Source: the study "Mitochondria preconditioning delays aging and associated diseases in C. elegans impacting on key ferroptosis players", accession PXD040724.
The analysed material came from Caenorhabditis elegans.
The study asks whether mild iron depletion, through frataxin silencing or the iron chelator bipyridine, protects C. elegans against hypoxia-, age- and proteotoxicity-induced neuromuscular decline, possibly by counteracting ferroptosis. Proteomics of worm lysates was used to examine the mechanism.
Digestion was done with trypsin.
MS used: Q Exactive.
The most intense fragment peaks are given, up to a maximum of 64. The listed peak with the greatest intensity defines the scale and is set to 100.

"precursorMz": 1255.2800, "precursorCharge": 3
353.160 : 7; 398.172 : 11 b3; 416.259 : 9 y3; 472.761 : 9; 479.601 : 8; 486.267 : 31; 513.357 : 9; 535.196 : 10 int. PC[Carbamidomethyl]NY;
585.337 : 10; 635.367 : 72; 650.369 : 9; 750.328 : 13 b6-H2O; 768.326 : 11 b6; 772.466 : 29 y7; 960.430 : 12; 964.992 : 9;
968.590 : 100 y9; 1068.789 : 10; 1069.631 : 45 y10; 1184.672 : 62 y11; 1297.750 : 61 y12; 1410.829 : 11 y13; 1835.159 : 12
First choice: FYSPSWPYSYIGEQNPC[Carbamidomethyl]NYILDTPVGSLVQIR
How sure: very likely, 90%
Modifications: carbamidomethylation on C17; Precursor error: +4.1 ppm; Matched intensity: 65%; Residues whose order the peaks leave open: F1-S3, P4-W6, P7-Y19, P24-V25, G26-V29, Q30-R32